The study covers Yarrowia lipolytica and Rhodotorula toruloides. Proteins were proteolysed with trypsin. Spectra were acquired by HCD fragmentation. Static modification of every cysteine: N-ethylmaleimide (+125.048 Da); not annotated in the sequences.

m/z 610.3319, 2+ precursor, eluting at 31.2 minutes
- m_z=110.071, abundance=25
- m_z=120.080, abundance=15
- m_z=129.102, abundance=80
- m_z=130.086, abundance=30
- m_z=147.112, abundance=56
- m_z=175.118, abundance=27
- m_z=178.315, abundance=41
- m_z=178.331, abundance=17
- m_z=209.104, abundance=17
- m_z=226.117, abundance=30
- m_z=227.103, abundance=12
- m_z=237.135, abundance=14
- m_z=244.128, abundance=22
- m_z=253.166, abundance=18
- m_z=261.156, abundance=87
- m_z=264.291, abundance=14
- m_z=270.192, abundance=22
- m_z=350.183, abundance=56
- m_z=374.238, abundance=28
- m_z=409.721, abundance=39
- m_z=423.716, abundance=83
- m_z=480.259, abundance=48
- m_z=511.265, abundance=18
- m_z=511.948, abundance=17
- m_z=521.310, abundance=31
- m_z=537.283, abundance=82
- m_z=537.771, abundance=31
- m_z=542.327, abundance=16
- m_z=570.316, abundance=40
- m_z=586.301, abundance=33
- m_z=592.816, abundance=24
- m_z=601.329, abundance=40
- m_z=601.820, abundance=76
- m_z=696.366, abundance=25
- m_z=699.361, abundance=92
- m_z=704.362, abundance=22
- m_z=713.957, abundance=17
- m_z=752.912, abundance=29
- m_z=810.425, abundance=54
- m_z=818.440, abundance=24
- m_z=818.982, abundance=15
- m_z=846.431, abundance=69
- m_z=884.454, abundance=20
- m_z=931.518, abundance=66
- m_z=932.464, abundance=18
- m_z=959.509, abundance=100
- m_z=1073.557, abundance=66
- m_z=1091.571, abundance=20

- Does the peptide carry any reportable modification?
  No modification to report.

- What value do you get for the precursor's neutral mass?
  Using (m/z − 1.00728) × 2, the mass is 1218.649 Da.

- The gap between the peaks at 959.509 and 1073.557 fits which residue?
  With a residue mass of 114.043, asparagine (N) matches the gap of 114.048.

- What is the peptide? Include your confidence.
  LRYHEFLNK
Confidence: very high, 98%

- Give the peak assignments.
  110.071 → immonium H
120.080 → immonium F
129.102 → y1-H2O
130.086 → y1-NH3
147.112 → y1
244.128 → y2-NH3
253.166 → b2-NH3
261.156 → y2
270.192 → b2
350.183 → b5++
374.238 → y3
423.716 → b6++
480.259 → b7++
521.310 → y4
537.283 → b8++
570.316 → b4
601.329 → parent-H2O++
601.820 → parent-NH3++
699.361 → b5
846.431 → b6
931.518 → a7
932.464 → y7-H2O
959.509 → b7
1073.557 → b8

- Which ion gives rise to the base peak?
  The annotation at m/z 959.509 is b7, which stands for the first 7 residues (LRYHEFL), charge 1+.

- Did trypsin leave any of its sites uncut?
  1 missed, following R2.